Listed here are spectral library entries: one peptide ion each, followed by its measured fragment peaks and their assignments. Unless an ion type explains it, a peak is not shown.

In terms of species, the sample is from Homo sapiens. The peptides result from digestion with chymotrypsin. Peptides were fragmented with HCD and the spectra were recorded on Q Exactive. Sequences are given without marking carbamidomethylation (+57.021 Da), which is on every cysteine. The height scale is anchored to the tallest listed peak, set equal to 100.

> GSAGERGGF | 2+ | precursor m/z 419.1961
<pre>
120.083		10 (imm(F))
145.063		17 (b2)
166.089		10 (y1)
198.090		18 (b3-H2O)
216.098		5 (b3)
223.107		21 (y2)
311.653		2 (y6 2+)
343.175		2 (int(GER))
347.169		10 (y7 2+)
410.187		9 (parent-H2O 2+)
414.212		3 (int(AGER))
436.231		9 (y4)
565.272		15 (y5)
604.284		3 (y6-H2O)
622.293		100 (y6)
672.304		3 (b8)
693.331		57 (y7)
</pre>
How sure: 0.99

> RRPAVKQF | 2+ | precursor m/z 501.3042
<pre>
120.081		26 (imm(F))
166.086		16 (y1)
276.134		29 (y2-H2O)
277.117		24 (y2-NH3)
294.143		12 (y2)
313.210		14 (b2)
354.735		51 (b6 2+)
409.759		27 (b7-H2O 2+)
410.252		38 (b7-NH3 2+)
418.764		41 (b7 2+)
422.242		13 (y3)
492.792		100 (parent-NH3 2+)
563.345		27 (b5-NH3)
580.366		11 (b5)
691.437		44 (b6-NH3)
708.465		14 (b6)
</pre>
How sure: 0.98

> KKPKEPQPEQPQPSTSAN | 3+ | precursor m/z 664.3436
<pre>
129.102		37 (b2 2+)
131.081		6 (int(SA-CO))
133.061		98 (y1)
159.077		6 (int(SA))
171.076		8 (int(ST-H2O))
185.092		7 (int(PS))
186.087		8 (y2-H2O)
187.071		16 (y2-NH3)
189.087		7 (int(ST))
204.098		31 (y2)
226.119		28 (int(PQ))
226.154		7 (int(KP))
257.197		13 (b2)
291.130		7 (y3)
337.150		19 (int(EPQ-H2O))
355.160		25 (int(EPQ))
355.199		8 (int(PKE))
392.178		7 (y4)
418.751		12 (b7 2+)
559.238		8 (y6-NH3)
576.262		27 (y6)
580.274		13 (int(PQPEQ))
587.318		7 (b10-NH3 2+)
595.830		37 (b10 2+)
644.355		8 (b11 2+)
699.876		10 (b12-NH3 2+)
700.375		11 (b12-NH3 2+ M+1)
708.385		100 (b12 2+)
800.423		11 (b14 2+)
800.927		14 (b14 2+ M+1)
836.495		11 (b7)
841.947		8 (b15-H2O 2+)
842.444		10 (b15-NH3 2+)
850.949		9 (b15 2+)
851.458		14 (b15 2+ M+1)
885.464		12 (b16-H2O 2+)
885.962		18 (b16-NH3 2+)
894.468		10 (b16 2+)
894.971		13 (b16 2+ M+1)
920.986		6 (b17-H2O 2+)
921.481		14 (b17-NH3 2+)
929.987		26 (b17 2+)
1190.644		13 (b10)
</pre>
How sure: 0.99

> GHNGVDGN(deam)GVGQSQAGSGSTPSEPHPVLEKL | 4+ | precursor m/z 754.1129
<pre>
186.087		31 (int(GQ))
195.088		21 (b2)
216.098		33 (int(QS))
260.197		27 (y2)
273.119		12 (int(GQS))
287.135		11 (int(SQA))
371.229		49 (y3-H2O)
389.240		13 (y3)
466.780		11 (y8 2+)
483.208		20 (b11 2+)
502.323		18 (y4)
580.246		15 (b6)
590.753		16 (b13 2+)
623.345		62 (y11 2+)
637.266		10 (b7)
673.871		21 (y12 2+)
681.291		11 (b15-H2O 2+)
681.792		12 (b15-NH3 2+)
690.301		12 (b15 2+)
698.443		59 (y6)
745.895		23 (y14 2+)
789.414		18 (y15 2+)
808.925		11 (y16-H2O 2+)
809.309		53 (b9)
817.923		60 (y16 2+)
853.442		48 (y17 2+)
880.387		17 (a10)
891.362		13 (b10-NH3)
908.381		66 (b10)
908.964		15 (y18-NH3 2+)
917.473		11 (y18 2+)
932.557		48 (y8)
960.988		20 (y19 2+)
965.406		25 (b11)
1093.463		31 (b12)
1180.496		11 (b13)
1245.685		100 (y11)
</pre>
How sure: 0.95

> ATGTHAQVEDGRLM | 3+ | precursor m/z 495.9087
<pre>
145.097		95 (a2)
150.058		11 (y1)
173.092		62 (b2)
209.104		19 (int(HA))
239.113		10 (int(TH))
278.124		10 (int(GTH-H2O))
296.135		42 (int(GTH))
325.155		13 (b7-H2O 2+)
367.171		26 (int(GTHA))
468.220		18 (b5)
476.265		98 (y4)
578.281		57 (y10 2+)
591.291		100 (y5)
648.809		16 (y12-NH3 2+)
649.304		17 (b7-H2O)
657.315		64 (y12 2+)
667.315		40 (b7)
698.836		11 (y13-H2O 2+)
699.335		12 (y13-H2O 2+ M+1)
702.323		21 (y6-H2O)
707.839		45 (y13 2+)
720.333		88 (y6)
766.387		13 (b8)
819.403		51 (y7)
929.448		14 (y8-H2O)
930.442		18 (y8-NH3)
947.461		49 (y8)
1018.498		65 (y9)
</pre>
How sure: 0.99

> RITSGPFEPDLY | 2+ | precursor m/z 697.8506
<pre>
120.081		9 (imm(F))
136.076		13 (imm(Y))
155.081		6 (int(GP))
182.081		18 (y1)
185.092		6 (int(PD-CO))
201.123		5 (int(DL-CO))
213.087		51 (int(PD))
227.102		3 (int(EP))
229.118		4 (int(DL))
295.165		14 (y2)
306.676		4 (b6 2+)
326.171		26 (int(PDL))
380.210		2 (b7 2+)
444.732		4 (b8 2+)
489.234		6 (y4-H2O)
507.245		26 (y4)
515.294		10 (b5)
731.421		6 (a7)
759.415		22 (b7)
860.463		22 (a8)
871.438		3 (b8-NH3)
888.456		100 (b8)
1100.536		60 (b10)
1213.620		8 (b11)
</pre>
How sure: 0.99